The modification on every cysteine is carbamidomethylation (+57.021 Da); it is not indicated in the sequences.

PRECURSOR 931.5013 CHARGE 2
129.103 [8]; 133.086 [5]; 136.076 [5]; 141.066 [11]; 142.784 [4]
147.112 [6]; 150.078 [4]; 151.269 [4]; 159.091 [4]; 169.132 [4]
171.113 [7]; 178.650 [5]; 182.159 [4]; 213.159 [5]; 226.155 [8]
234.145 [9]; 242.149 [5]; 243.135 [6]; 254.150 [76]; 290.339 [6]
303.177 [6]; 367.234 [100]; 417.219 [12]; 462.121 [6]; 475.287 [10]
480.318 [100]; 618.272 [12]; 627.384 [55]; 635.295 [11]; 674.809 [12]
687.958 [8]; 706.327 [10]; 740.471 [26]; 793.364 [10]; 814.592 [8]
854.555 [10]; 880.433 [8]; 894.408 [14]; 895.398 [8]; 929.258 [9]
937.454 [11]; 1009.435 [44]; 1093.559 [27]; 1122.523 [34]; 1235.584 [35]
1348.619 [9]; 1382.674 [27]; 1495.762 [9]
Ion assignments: b1 at 141.066, a2 at 226.155, b2 at 254.150, y2 at 303.177, b3 at 367.234, y3 at 417.219, b4 at 480.318, y5-NH3 at 618.272, b5 at 627.384, y5 at 635.295, y6 at 706.327, b6 at 740.471, y7 at 793.364, y8 at 894.408, y9 at 1009.435, y10 at 1122.523, y11 at 1235.584, y12 at 1382.674, y13 at 1495.762
Peptide: (+43.01)-PILLFLIDTSASMNQR, very strong
Cleavages seen: 13 of 15 | Order taken from the database: S12-M13, Q15-R16

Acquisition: organism=Homo sapiens. Experimental condition: strain: LoVo. The sample was digested using trypsin. MS2 fragmentation method: HCD.